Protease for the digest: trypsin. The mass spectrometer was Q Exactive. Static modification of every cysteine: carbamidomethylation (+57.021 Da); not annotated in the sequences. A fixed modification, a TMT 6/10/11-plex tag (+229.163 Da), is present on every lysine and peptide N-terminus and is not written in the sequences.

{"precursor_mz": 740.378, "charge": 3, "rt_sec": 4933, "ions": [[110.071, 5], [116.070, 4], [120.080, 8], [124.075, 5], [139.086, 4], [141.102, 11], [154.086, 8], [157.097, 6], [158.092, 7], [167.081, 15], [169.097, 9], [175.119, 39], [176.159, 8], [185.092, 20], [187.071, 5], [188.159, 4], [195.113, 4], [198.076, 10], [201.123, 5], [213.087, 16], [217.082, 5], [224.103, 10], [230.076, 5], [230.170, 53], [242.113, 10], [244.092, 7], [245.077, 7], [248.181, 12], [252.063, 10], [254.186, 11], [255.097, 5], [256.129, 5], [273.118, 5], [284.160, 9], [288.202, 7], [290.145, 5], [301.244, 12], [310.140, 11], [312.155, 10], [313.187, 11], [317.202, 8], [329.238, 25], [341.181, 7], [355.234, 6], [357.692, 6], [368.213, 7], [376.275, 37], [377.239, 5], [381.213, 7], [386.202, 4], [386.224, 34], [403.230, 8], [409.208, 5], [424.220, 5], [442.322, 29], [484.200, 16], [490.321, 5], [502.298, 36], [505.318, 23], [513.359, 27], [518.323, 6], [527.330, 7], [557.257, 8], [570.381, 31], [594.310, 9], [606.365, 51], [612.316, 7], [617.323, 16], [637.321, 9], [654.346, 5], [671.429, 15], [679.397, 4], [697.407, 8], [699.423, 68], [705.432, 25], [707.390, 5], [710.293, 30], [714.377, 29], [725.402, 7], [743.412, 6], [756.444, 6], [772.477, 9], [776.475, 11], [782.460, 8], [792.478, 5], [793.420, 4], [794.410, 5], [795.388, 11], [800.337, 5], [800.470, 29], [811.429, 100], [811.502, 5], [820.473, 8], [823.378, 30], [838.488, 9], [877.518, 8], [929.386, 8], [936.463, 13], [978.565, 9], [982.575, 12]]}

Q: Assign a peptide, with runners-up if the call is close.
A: VLAGETLS(+79.97)VNDPPDVLDR (prob. 0.98)

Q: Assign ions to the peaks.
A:
158.092 → y1-NH3
175.119 → y1
230.170 → intact tag
273.118 → y2-NH3
290.145 → y2
301.244 → a1
310.140 → int. DPP
312.155 → int. PDV
329.238 → b1
357.692 → y6++
386.202 → y3-NH3
403.230 → y3
409.208 → int. PPDV
442.322 → b2
502.298 → y4
513.359 → b3
570.381 → b4
617.323 → y5
637.321 → int. PPDVLD
671.429 → a5
699.423 → b5
714.377 → y6
772.477 → a6
782.460 → b6-H2O
793.420 → y7-H2O
794.410 → y7-NH3
800.470 → b6
811.429 → y7
982.575 → b8-H3PO4

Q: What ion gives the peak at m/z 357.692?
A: m/z 357.692 corresponds to y6++, i.e. the last 6 residues (PDVLDR), charge 2+.

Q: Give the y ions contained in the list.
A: y1, y2, y3, y4, y5, y6 and y7.

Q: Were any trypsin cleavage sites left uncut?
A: There are none.